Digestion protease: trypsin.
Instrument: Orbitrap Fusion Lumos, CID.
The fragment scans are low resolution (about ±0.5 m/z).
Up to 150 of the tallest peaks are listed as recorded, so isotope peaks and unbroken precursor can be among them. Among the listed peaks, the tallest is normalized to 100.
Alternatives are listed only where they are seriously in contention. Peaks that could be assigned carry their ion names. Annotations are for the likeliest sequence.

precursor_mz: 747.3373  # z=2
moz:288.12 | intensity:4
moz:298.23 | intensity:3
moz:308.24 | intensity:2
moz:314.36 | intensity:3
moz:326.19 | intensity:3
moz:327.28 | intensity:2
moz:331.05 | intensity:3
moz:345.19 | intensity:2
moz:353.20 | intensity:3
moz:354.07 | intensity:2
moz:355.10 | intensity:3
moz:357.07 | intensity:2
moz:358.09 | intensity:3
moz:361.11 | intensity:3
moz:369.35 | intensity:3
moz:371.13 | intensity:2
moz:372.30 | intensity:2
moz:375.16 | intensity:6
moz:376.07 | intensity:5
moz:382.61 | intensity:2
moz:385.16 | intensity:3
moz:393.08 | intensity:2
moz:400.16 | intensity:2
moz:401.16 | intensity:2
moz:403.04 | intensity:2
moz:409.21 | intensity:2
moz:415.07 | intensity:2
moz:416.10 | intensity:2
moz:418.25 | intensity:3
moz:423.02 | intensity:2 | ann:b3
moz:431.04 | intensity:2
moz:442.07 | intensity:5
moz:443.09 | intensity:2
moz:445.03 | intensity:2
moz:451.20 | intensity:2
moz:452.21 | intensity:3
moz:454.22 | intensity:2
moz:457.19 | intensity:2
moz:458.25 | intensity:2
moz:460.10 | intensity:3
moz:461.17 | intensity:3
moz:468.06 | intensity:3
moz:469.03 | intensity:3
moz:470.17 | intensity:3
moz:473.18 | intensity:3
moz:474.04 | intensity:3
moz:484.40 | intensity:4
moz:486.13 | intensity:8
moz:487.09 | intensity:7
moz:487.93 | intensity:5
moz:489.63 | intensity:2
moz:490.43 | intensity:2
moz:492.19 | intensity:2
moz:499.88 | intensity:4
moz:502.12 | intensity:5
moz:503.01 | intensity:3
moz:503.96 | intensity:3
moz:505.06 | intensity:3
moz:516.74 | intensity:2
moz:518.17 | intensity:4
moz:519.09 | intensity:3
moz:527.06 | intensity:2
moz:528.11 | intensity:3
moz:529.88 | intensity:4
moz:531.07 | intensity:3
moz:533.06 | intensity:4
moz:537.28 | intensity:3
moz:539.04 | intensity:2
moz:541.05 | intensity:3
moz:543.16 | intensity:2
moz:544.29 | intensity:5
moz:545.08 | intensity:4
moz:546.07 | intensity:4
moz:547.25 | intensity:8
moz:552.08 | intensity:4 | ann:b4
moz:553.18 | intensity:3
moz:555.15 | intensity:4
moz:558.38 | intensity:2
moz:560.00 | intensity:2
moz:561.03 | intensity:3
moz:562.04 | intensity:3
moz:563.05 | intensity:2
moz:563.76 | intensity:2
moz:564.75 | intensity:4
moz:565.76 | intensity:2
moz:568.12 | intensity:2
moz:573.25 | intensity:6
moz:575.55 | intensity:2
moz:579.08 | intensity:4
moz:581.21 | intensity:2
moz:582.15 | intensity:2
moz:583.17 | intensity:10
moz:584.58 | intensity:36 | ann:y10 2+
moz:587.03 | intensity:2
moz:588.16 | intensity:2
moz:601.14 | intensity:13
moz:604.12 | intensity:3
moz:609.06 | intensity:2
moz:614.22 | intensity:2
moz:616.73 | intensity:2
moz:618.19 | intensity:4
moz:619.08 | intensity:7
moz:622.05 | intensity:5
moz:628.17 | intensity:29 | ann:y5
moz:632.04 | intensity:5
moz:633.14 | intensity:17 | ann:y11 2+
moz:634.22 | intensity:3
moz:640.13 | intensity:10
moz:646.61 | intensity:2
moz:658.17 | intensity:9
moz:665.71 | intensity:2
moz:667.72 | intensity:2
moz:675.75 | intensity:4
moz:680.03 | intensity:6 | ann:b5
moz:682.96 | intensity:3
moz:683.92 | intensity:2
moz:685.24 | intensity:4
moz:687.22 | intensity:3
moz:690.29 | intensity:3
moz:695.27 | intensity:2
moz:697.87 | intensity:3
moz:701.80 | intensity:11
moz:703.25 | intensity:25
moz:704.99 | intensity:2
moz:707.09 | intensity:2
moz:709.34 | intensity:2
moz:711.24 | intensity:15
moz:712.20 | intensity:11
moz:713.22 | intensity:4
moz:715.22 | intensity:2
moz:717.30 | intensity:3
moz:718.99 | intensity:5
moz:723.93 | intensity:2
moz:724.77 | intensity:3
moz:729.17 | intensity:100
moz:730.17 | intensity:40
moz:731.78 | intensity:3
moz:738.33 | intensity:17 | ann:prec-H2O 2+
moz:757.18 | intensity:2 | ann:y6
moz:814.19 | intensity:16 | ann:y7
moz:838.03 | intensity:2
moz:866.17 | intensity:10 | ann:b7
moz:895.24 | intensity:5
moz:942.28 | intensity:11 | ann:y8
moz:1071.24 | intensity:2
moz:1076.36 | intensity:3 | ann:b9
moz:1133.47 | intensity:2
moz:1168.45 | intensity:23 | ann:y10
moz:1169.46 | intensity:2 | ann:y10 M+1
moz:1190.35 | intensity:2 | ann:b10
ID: C[Nethylmaleimide]PPEQGEPLNER
How sure: 95%
Other candidates: n/a
Theoretical neutral mass: 1492.6616 Da
Error: -1.1 ppm
Share of listed intensity explained: 23%
Organism: Mus musculus
Residues whose order the peaks leave open: P8-L9, E11-R12